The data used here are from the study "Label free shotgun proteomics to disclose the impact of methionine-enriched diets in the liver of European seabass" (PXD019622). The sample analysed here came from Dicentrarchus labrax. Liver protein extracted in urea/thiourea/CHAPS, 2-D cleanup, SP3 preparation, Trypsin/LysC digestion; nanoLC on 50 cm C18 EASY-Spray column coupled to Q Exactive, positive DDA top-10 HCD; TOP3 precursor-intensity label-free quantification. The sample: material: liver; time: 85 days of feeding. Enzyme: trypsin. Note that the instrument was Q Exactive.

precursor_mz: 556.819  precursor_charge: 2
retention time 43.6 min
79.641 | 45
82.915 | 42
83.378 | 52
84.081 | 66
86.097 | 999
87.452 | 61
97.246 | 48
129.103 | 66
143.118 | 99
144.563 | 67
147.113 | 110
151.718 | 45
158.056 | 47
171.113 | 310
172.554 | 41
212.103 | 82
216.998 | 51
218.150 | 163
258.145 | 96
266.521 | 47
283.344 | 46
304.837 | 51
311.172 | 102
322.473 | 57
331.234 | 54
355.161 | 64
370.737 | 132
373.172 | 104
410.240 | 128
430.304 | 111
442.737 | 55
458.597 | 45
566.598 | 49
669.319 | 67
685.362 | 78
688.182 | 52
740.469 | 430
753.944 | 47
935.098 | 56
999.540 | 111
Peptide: LGSDPNVVIAK 0.99
Theoretical neutral mass: 1111.6237 Da; Explained intensity: 74%; Neutral mass: 1111.623 Da
Interpreted peaks: 147.113: y1, 218.150: y2, 331.234: y3, 430.304: y4, 740.469: y7, 370.737: y7^2, 999.540: y10, 171.113: b2, 258.145: b3, 373.172: b4, 129.103: y1-H2O, 355.161: b4-H2O, 143.118: a2, 212.103: int. PN, 311.172: int. PNV, 410.240: int. PNVV, 84.081: immonium K-NH3, 86.097: immonium L/I